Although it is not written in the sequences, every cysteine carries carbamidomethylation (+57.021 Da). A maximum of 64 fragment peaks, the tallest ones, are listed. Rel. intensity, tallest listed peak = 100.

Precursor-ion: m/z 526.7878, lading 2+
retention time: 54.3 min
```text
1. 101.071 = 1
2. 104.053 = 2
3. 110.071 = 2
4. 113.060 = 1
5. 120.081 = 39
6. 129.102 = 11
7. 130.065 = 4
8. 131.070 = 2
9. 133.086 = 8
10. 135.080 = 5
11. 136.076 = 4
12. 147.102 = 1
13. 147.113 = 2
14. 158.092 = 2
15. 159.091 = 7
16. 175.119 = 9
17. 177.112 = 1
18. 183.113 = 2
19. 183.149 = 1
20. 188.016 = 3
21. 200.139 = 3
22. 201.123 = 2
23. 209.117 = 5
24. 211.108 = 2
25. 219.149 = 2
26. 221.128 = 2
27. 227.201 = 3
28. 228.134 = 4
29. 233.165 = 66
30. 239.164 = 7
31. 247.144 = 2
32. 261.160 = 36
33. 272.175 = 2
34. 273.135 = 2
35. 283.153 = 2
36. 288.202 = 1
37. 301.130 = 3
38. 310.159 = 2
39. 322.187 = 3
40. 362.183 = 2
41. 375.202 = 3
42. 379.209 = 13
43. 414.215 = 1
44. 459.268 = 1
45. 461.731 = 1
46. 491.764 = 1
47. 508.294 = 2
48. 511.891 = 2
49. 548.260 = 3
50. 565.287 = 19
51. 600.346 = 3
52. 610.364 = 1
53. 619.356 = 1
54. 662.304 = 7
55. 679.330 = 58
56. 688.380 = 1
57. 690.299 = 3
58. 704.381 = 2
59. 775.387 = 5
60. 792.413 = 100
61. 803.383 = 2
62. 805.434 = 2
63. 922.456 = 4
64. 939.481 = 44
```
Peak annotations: 175.119 = y1, 322.187 = y2, 379.209 = y3, 565.287 = y4, 679.330 = y5, 792.413 = y6, 939.481 = y7, 261.160 = b2, 158.092 = y1-NH3, 362.183 = y3-NH3, 548.260 = y4-NH3, 662.304 = y5-NH3, 775.387 = y6-NH3, 922.456 = y7-NH3, 461.731 = y7-NH3++, 233.165 = a2, 200.139 = internal IN-CO, 228.134 = internal IN, 273.135 = internal NW-CO, 301.130 = internal NW, 375.202 = internal FIN, 414.215 = internal INW, 120.081 = imm F, 159.091 = imm W
First choice: IFINWGFR
Chance of being right: 0.99
Precursor error: +0.7 ppm; Explained intensity: 81%; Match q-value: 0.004; Protein match: NADH dehydrogenase [ubiquinone] 1 subunit C2 (ND-B14.5B, Q9VQM2); Taxon: Drosophila melanogaster; Precursor neutral mass: 1051.561 Da; Order taken from the database: none

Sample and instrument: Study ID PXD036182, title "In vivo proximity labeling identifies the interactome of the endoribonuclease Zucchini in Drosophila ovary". This one is from Drosophila melanogaster. Sample conditions: material: ovary; extract: streptavidin-enriched biotinylated peptides. Digestion enzyme: trypsin. Instrument = Orbitrap Eclipse; fragmentation = HCD.